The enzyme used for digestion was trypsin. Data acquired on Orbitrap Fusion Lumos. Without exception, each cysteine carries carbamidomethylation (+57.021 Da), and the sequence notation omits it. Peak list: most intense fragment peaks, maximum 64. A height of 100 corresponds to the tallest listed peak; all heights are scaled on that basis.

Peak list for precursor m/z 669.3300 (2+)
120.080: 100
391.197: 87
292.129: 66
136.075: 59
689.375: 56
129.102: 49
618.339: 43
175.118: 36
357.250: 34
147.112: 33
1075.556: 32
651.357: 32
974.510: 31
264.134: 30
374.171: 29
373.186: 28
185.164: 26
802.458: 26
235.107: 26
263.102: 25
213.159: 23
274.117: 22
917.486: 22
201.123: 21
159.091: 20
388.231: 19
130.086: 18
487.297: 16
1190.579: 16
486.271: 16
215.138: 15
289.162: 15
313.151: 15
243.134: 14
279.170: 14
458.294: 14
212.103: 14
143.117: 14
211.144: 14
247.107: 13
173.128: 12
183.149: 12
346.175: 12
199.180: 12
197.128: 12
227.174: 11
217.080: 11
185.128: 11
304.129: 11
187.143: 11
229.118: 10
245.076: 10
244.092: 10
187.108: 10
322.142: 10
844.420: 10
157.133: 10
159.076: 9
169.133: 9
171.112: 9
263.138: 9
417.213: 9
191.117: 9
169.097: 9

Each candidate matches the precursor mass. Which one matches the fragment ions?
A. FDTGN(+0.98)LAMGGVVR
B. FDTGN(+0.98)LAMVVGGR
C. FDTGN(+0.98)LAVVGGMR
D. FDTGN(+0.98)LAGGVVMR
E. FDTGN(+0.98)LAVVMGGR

B

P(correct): 99%
Peak assignments: y1 (175.118); y3 (289.162); y4 (388.231); y5 (487.297); y6 (618.339); y7 (689.375); y8 (802.458); y9 (917.486); y10 (974.510); y11 (1075.556); y12 (1190.579); b2 (263.102); a2 (235.107); immonium F (120.080)